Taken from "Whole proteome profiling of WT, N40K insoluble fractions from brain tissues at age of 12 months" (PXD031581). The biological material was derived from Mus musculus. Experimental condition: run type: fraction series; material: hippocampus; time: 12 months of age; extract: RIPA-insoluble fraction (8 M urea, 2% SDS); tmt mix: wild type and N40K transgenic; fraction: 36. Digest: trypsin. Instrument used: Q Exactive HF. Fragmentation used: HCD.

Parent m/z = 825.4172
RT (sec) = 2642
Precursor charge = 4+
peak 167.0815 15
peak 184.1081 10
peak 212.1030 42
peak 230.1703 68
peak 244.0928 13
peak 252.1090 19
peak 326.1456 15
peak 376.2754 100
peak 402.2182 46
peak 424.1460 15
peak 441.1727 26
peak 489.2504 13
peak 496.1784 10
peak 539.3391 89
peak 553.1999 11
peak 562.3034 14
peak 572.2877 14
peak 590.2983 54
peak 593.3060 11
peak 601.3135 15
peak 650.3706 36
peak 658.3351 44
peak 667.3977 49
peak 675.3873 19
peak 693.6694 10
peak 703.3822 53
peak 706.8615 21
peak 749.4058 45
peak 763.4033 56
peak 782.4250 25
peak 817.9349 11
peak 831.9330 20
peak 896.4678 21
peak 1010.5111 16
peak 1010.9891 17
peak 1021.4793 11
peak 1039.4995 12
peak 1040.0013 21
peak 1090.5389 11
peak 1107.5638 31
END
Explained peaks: y1 +K(+229.16) (376.2754), y2 +Y (539.3391), y3 +Q (667.3977), y4 +D (782.4250), y5 +N (896.4678), y6 +N (1010.5111), y7 +P (1107.5638), b2 +(+229.16)-GD (402.2182), b3 +S (489.2504), b4 +T (590.2983), b5 +L (703.3822), b9 2+ (601.3135), b10 2+ +N (658.3351), b11 2+ +P (706.8615), b12 2+ +L (763.4033), b13 2+ +H (831.9330), b16 2+ +NED (1010.9891), b17 2+ +G (1039.4995), y3-NH3 (650.3706), y7-NH3 (1090.5389), y16-H2O 2+ (1040.0013), b4-H2O (572.2877), a4 (562.3034), a5 (675.3873), int NP-CO (184.1081), int NP (212.1030), int NE (244.0928), int HN (252.1090), int PNN (326.1456), int PNND (441.1727), int HNED (496.1784), tag ion (230.1703)
What it could be: {"(+229.16)-GDSTLPMNRNPLHNEDGLPNNDQYK(+229.16) isolated at M+1": "99%"}
Modifications: a TMT 6/10/11-plex tag on the N-terminus and a TMT 6/10/11-plex tag on K25
Calculated mass: 3296.6250 Da
Bond coverage: 18 of 24
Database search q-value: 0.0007
Precursor neutral mass: 3297.640 Da (M+1 peak)
Order taken from the database: G1-D2, P6-R9, N14-D16